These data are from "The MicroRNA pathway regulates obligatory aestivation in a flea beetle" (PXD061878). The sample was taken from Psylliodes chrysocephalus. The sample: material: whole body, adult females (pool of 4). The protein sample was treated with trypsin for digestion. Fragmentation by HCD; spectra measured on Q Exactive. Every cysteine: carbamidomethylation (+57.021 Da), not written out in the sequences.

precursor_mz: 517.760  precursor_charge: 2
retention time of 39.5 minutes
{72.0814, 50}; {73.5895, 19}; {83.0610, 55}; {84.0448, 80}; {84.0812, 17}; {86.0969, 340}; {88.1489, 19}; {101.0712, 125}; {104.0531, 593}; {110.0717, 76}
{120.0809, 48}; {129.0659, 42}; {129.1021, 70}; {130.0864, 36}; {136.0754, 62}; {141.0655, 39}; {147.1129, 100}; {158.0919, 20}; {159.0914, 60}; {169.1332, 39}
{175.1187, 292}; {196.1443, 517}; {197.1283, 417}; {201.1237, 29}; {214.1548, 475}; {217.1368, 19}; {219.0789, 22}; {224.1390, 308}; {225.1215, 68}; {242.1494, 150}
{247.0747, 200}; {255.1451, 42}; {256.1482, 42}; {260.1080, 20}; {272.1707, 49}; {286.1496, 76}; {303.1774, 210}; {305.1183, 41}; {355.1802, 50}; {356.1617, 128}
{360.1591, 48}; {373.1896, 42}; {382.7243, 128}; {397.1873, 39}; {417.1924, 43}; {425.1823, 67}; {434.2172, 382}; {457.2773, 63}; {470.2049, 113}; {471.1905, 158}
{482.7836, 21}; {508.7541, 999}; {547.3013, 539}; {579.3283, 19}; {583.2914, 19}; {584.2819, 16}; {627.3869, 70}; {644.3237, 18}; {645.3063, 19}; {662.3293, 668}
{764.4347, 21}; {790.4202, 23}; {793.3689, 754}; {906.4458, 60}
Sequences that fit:
#1 QLMDLMQR	99%
Calculated mass: 1033.5049 Da
Explained intensity: 75%
From protein: Uncharacterized protein (PSYICH_LOCUS4384, A0A9P0CR35)
Position in protein: 1604-1611
Taxon: Psylliodes chrysocephalus
Neutral mass: 1033.505 Da
Residues the ladder does not order: none
Ions assigned: y1 = 175.12, y2 = 303.18, y3 = 434.22, y4 = 547.30, y5 = 662.33, y6 = 793.37, y6++ = 397.19, y7 = 906.45, b2 = 242.15, b3 = 373.19, y1-NH3 = 158.09, y2-NH3 = 286.15, y3-NH3 = 417.19, y5-H2O = 644.32, y5-NH3 = 645.31, b2-H2O = 224.14, b2-NH3 = 225.12, b3-H2O = 355.18, b3-NH3 = 356.16, b4-H2O = 470.20, b4-NH3 = 471.19, b5-H2O = 583.29, a1 = 101.07, a2 = 214.15, parent-H2O++ = 508.75, int. MD-CO = 219.08, int. MD = 247.07, int. MQ = 260.11, int. LMD = 360.16, immonium Q-NH3 = 84.04, immonium L/I = 86.10, immonium M = 104.05